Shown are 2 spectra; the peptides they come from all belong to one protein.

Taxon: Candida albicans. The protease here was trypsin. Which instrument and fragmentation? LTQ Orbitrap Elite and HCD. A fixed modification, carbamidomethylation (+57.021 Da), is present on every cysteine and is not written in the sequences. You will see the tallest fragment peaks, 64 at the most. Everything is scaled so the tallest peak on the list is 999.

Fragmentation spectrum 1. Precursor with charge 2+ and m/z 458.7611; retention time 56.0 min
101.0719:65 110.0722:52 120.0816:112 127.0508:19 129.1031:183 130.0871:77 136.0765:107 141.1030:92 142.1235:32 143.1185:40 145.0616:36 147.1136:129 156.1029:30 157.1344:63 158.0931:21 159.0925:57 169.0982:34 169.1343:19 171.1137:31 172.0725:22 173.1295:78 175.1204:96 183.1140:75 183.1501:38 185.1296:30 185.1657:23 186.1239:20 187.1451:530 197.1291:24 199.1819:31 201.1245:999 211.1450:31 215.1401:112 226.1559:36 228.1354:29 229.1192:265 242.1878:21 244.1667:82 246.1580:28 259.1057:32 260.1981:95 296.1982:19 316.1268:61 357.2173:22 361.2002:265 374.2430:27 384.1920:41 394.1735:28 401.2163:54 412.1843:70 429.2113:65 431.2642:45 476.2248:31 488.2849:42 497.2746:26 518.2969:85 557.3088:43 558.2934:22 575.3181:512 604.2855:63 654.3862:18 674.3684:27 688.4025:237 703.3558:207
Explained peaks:
147.1136	y(1)
260.1981	y(2)
374.2430	y(3)
431.2642	y(4)
518.2969	y(5)
575.3181	y(6)
688.4025	y(7)
229.1192	b(2)
129.1031	y(1)-H2O
130.0871	y(1)-NH3
242.1878	y(2)-H2O
357.2173	y(3)-NH3
557.3088	y(6)-H2O
558.2934	y(6)-NH3
201.1245	a(2)
127.0508	int(GS-H2O)
143.1185	int(IG-CO)
145.0616	int(GS)
171.1137	int(IG)
172.0725	int(GN)
228.1354	int(NL)
259.1057	int(SGN)
316.1268	int(GSGN)
Leading candidate: DLIGSGNLK, 99%

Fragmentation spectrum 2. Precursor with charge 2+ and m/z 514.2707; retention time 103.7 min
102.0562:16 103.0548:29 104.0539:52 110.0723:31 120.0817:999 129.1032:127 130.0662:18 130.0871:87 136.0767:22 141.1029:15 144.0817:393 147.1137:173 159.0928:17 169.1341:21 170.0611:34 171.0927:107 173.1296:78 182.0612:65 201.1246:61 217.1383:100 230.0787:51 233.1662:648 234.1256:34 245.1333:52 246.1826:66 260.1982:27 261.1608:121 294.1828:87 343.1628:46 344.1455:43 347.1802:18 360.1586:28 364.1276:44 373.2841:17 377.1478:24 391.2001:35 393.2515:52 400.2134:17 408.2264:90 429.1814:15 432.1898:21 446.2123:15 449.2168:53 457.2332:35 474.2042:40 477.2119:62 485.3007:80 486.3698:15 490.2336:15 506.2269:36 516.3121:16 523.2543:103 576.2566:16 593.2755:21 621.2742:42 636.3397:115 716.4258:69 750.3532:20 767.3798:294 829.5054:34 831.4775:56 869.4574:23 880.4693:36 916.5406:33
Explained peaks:
147.1137	y(1)
294.1828	y(2)
408.2264	y(3)
523.2543	y(4)
636.3397	y(5)
767.3798	y(6)
880.4693	y(7)
261.1608	b(2)
129.1032	y(1)-H2O
130.0871	y(1)-NH3
391.2001	y(3)-NH3
506.2269	y(4)-NH3
750.3532	y(6)-NH3
233.1662	a(2)
217.1383	int(IM-CO)
230.0787	int(DN)
245.1333	int(IM)
343.1628	int(LDN)
360.1586	int(MLD)
377.1478	int(DNF)
474.2042	int(MLDN)
490.2336	int(LDNF)
104.0539	Imm-M
120.0817	Imm-F
Leading candidate: FIMLDNFK, 99%

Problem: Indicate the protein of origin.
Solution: Yim1p (YIM1, Q5AHE9).

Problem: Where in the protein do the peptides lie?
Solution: FIMLDNFK (304-311), DLIGSGNLK (319-327).

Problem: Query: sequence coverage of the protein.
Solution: covered=17; length=362 residues; coverage=5%